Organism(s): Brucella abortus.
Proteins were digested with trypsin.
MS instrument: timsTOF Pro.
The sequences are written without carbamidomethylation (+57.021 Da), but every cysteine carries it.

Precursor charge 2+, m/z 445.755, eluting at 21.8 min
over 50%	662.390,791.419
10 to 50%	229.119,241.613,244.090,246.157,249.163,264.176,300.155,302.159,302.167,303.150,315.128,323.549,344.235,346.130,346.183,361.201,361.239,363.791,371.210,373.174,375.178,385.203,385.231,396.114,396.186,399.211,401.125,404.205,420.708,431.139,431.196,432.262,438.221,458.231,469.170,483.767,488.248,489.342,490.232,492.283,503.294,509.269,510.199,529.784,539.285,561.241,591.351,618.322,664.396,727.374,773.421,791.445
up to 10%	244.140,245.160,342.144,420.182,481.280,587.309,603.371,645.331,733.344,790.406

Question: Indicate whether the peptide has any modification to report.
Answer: No, there is none to report.

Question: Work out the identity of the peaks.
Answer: y6 662.390, b3 300.155, y4 492.283, y3 361.239, EAVM internal 431.196, y5 591.351, y7-H2O 773.421, b2 229.119

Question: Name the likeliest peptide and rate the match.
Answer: VEAVMITK
Assignment confidence: 99%

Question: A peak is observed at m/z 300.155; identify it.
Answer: That's b3 at m/z 300.155, in other words the first 3 residues (VEA), charge 1+.

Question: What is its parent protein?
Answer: Uncharacterized protein (BruAb1_1686, Q57BH9), residues 124 to 131.

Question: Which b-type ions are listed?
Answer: b2 and b3.